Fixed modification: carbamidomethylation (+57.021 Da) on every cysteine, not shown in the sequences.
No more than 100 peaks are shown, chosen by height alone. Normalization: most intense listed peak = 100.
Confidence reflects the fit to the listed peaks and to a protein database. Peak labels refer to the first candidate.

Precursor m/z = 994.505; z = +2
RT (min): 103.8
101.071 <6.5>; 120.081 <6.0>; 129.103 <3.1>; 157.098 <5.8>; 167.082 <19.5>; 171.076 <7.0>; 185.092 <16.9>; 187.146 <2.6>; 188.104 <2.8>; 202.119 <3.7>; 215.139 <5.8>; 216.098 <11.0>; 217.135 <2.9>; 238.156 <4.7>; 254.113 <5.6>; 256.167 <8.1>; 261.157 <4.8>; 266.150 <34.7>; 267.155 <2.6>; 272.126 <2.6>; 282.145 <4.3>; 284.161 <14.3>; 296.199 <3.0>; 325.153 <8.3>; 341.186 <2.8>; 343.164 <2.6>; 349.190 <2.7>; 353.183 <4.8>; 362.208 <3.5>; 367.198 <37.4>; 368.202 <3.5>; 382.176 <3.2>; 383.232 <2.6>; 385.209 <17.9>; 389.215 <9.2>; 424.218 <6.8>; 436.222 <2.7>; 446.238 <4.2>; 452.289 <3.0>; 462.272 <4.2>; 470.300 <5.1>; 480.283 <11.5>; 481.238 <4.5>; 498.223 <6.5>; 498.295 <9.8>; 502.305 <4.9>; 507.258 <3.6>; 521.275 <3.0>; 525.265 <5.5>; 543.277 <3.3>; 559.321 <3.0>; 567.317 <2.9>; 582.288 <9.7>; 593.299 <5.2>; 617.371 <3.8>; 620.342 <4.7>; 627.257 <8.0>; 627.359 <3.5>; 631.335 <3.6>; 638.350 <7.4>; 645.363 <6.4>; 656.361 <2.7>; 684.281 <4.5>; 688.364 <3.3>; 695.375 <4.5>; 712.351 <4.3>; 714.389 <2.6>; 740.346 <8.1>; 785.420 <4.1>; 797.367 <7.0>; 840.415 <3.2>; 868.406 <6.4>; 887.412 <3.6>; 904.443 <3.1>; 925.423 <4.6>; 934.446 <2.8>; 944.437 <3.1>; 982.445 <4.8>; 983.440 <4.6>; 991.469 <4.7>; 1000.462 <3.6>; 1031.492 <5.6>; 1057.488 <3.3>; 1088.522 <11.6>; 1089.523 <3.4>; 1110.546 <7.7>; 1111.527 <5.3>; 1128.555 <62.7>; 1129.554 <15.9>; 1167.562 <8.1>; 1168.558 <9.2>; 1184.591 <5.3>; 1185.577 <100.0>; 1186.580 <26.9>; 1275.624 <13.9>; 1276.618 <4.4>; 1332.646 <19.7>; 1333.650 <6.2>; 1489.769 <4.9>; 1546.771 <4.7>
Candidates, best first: none found

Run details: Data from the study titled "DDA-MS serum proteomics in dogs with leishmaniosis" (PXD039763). Species sampled: Canis lupus familiaris. Cleavage enzyme: trypsin. Spectrometer: Q Exactive.